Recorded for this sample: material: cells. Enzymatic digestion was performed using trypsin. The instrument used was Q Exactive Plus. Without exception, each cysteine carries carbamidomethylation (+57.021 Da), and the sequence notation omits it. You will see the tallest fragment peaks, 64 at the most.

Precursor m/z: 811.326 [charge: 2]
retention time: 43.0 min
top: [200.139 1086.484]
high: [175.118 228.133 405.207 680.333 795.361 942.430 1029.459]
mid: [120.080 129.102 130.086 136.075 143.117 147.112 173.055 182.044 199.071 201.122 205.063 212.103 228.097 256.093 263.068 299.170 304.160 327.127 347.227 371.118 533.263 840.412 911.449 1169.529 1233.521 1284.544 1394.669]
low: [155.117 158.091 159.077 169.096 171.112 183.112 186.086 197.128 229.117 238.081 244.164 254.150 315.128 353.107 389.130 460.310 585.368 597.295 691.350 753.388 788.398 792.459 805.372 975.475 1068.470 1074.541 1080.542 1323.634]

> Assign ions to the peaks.
y1: 175.118
y2: 304.160
y3: 405.207
y4: 533.263
y5: 680.333
y6: 795.361
y7: 942.430
y8: 1029.459
y9: 1086.484
y10: 1233.521
b2: 173.055
b4: 389.130
y1-NH3: 158.091
y9-H2O: 1068.470
y11-CH4SO: 1284.544
b3-H2O: 256.093
b4-H2O: 371.118
internal GT: 159.077
internal M(ox)G: 205.063
internal DM(ox): 263.068
F immonium: 120.080

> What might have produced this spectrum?
DGTDM(ox)GSFDFQTER (very high, 99%)